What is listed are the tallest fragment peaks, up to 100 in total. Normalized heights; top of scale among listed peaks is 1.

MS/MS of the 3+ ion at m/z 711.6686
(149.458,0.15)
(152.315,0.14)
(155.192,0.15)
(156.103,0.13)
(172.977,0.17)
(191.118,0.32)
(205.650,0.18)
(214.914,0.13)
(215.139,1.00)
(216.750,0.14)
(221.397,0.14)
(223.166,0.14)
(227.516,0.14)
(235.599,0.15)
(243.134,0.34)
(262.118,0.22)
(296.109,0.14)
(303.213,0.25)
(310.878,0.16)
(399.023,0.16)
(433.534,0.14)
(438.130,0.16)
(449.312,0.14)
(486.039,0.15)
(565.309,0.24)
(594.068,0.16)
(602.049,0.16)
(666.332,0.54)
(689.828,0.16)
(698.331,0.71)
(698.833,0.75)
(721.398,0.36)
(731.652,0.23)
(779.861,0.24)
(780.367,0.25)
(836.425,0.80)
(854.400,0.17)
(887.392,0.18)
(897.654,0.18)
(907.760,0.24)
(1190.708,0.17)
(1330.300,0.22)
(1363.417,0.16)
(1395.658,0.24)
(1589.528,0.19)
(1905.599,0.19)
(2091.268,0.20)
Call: ELAFNYPSEM[Oxidation]VN[Deamidated]GVFDRK (90%)
Modified residues: oxidation on M10 and deamidation on N12; Molecular formula: C95H141N23O31S; Calculated monoisotopic mass: 2131.9885 Da; Error: -2.1 ppm; Explained intensity: 49%; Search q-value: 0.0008; Protein: Cupin type-1 domain-containing protein (LOC100787186, I1L860); Residues: 467-484
Identified fragments:
a(2) 215.139
b(2) 243.134
y(2) 303.213
y(4) 565.309
y(12)-CH4SO 2+ 666.332
y(12) 2+ 698.331
y(12) 2+ isotope 698.833
y(6) 721.398
y(13) 2+ 779.861
y(13) 2+ isotope 780.367
y(7) 836.425
y(12) 1395.658

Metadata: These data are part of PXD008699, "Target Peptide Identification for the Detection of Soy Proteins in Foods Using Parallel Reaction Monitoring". The sample was sourced from Glycine max. Digestion: trypsin. MS/MS on Q Exactive, fragmentation by HCD.